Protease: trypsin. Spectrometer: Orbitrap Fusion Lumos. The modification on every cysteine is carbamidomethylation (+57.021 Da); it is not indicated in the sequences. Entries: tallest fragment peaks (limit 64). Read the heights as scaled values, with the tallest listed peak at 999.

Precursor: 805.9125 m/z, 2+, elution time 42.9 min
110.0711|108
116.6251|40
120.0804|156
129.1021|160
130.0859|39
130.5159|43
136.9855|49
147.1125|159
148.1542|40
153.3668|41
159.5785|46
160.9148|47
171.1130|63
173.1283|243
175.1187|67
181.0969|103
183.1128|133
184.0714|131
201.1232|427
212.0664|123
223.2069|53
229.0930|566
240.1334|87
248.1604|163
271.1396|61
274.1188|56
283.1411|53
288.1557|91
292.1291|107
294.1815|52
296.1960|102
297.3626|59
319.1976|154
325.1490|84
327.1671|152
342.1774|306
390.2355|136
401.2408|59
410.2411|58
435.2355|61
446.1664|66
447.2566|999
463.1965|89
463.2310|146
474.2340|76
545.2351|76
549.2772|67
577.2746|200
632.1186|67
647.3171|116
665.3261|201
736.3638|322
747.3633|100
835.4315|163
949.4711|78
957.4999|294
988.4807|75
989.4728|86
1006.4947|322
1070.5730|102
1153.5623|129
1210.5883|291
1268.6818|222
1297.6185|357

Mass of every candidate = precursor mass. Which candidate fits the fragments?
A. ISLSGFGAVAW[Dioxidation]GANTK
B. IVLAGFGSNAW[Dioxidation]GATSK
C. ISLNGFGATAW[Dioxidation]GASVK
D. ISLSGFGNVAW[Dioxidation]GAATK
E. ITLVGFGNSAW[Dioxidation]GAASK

ISLSGFGNVAW[Dioxidation]GAATK, candidate D.

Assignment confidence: 90%
Annotated peaks:
ion	m/z
y5	447.2566
b2	201.1232
y13	1297.6185
y7	736.3638
y10	1006.4947
internal GNVA	342.1774
y12	1210.5883
a2	173.1283
y6	665.3261
y2	248.1604
y8	835.4315
y1-H2O	129.1021
y1	147.1125
immonium F	120.0804
y3	319.1976
y4	390.2355
b2-H2O	183.1128
y11	1153.5623
y6-H2O	647.3171
internal SGF	292.1291
b3-H2O	296.1960
internal SLS	288.1557
y10-NH3	989.4728
y9	949.4711
y10-H2O	988.4807
internal VA	171.1130
internal GNV	271.1396
b4	401.2408
internal SGF-H2O	274.1188
y1-NH3	130.0859